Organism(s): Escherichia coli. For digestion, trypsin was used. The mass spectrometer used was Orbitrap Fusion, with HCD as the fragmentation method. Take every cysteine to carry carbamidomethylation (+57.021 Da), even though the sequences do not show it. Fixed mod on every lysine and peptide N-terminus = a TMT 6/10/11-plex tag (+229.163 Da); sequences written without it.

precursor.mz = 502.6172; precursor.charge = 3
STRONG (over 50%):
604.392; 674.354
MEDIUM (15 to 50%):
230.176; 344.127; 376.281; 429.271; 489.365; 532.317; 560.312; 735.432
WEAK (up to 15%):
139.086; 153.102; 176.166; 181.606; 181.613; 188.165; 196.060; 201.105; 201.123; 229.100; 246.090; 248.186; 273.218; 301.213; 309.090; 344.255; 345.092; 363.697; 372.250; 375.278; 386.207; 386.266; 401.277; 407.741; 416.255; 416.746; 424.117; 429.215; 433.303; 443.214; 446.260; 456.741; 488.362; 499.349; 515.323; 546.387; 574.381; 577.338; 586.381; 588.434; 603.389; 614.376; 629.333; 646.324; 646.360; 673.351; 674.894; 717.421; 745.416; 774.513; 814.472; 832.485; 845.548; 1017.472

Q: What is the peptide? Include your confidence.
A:
1. AAGMNPMDLK, firm

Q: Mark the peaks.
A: internal-MN (246.090) | a1 (273.218) | b1 (301.213) | a2 (344.255) | b2 (372.250) | y1 (376.281) | a3 (401.277) | y5-H2O++ (407.741) | y5++ (416.746) | b3 (429.271) | y2 (489.365) | a4 (532.317) | b4 (560.312) | y3-H2O (586.381) | y3 (604.392) | a5 (646.360) | b5 (674.354) | y4-H2O (717.421) | y4 (735.432) | y5-H2O (814.472) | y5 (832.485) | b8 (1017.472)

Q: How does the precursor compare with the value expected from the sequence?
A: m/z (calc) = 502.6122; error = +10.0 ppm.

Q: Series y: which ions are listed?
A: y1, y2, y3, y4 and y5.

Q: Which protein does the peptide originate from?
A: Chaperonin GroEL (groEL, P0A6F7), residues 108 to 117.